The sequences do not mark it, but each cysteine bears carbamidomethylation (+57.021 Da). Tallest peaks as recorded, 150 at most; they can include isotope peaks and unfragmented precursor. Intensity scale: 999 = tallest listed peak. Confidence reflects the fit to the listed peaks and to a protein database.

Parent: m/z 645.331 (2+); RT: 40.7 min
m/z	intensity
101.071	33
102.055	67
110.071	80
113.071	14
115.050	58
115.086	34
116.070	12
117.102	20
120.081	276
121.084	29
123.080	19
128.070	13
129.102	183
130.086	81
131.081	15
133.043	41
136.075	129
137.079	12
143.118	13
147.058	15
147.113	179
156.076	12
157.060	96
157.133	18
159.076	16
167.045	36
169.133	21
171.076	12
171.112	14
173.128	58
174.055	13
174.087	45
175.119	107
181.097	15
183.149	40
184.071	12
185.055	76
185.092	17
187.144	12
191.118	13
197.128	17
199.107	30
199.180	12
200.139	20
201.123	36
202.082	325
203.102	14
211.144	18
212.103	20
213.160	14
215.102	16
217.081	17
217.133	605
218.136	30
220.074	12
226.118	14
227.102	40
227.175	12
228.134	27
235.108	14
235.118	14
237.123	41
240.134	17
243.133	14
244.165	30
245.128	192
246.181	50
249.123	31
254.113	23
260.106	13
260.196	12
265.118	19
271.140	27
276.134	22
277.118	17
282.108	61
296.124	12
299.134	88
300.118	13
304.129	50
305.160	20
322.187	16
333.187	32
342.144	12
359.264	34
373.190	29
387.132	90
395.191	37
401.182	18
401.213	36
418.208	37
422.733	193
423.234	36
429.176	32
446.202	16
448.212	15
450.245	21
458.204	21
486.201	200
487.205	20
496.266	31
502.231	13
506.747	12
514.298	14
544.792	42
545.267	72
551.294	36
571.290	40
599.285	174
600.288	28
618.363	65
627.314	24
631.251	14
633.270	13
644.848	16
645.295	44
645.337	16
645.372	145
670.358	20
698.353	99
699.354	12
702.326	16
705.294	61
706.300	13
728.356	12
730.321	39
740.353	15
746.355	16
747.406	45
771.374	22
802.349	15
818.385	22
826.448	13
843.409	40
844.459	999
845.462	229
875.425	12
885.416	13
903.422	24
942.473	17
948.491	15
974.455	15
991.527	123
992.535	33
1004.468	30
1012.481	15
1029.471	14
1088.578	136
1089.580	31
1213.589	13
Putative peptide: SNPFPECVIVK 99%
PTMs: only the fixed ones | Formula: C58H92N14O17S | Calculated mass: 1288.6486 Da | Bond coverage: 8 of 10 | Precursor neutral mass: 1288.647 Da | Specificity: one end was not made by the enzyme
Ions assigned:
147.113  y1
246.181  y2
359.264  y3
618.363  y5
747.406  y6
844.459  y7
422.733  y7^2+
991.527  y8
496.266  y8^2+
1088.578  y9
544.792  y9^2+
202.082  b2
299.134  b3
446.202  b4
129.102  y1-H2O
130.086  y1-NH3
826.448  y7-H2O
184.071  b2-H2O
185.055  b2-NH3
282.108  b3-NH3
429.176  b4-NH3
174.087  a2
271.140  a3
418.208  a4
199.107  int PE-CO
212.103  int NP
213.160  int VI
217.133  int PF-CO
227.102  int PE
245.128  int PF
260.106  int CV
373.190  int CVI
387.132  int PEC
486.201  int PECV
502.231  int ECVI
599.285  int PECVI
631.251  int PFPEC
698.353  int PECVIV
730.321  int PFPECV
102.055  immonium E
120.081  immonium F
133.043  immonium C(cam)
121.084  immonium F isotope
218.136  int PF-CO isotope
423.234  y7^2+ isotope
487.205  int PECV isotope
600.288  int PECVI isotope
699.354  int PECVIV isotope
845.462  y7 isotope
992.535  y8 isotope
1089.580  y9 isotope

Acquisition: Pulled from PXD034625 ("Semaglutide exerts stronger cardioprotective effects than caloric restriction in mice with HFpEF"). The sample originates from Mus musculus. Experimental condition: material: blood plasma. Digestion of the proteins employed trypsin. Precursors were fragmented using HCD.